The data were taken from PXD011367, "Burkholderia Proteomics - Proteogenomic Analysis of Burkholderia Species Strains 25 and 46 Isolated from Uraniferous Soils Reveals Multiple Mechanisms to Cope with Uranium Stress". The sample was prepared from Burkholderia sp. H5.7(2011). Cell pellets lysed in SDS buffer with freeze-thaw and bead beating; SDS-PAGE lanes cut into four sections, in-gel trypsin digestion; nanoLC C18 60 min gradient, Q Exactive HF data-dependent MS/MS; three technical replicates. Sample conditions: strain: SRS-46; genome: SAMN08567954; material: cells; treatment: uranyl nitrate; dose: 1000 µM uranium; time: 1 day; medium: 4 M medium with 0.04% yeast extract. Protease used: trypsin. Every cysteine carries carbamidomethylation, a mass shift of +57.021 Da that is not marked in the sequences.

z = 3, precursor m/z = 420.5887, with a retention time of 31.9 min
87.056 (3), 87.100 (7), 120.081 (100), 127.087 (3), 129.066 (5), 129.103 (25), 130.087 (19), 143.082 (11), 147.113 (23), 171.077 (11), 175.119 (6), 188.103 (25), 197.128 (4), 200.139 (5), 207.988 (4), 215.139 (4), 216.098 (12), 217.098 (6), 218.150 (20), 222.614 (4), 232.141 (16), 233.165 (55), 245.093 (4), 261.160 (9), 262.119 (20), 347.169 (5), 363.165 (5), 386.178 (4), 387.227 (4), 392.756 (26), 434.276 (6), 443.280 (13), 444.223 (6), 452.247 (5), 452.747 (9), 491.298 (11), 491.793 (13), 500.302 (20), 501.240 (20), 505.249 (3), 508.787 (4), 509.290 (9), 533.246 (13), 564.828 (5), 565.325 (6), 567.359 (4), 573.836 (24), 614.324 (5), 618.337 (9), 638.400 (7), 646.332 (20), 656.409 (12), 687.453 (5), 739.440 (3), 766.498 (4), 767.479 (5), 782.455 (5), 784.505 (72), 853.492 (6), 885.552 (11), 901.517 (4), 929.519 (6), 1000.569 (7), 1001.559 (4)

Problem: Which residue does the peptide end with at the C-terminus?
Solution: K, lysine.

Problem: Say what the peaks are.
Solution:
147.113: y1
218.150: y2
687.453: y6
784.505: y7
392.756: y7++
885.552: y8
443.280: y8++
500.302: y9++
573.836: y10++
261.160: b2
129.103: y1-H2O
130.087: y1-NH3
200.139: y2-H2O
766.498: y7-H2O
767.479: y7-NH3
434.276: y8-H2O++
491.298: y9-H2O++
491.793: y9-NH3++
564.828: y10-H2O++
565.325: y10-NH3++
233.165: a2
188.103: int. NT-CO
216.098: int. NT
262.119: int. FN
363.165: int. FNT
567.359: int. PTRLV
638.400: int. PTRLVA
87.056: immonium N
120.081: immonium F

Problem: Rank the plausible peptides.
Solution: {"LFNTPTRLVAK": "secure"}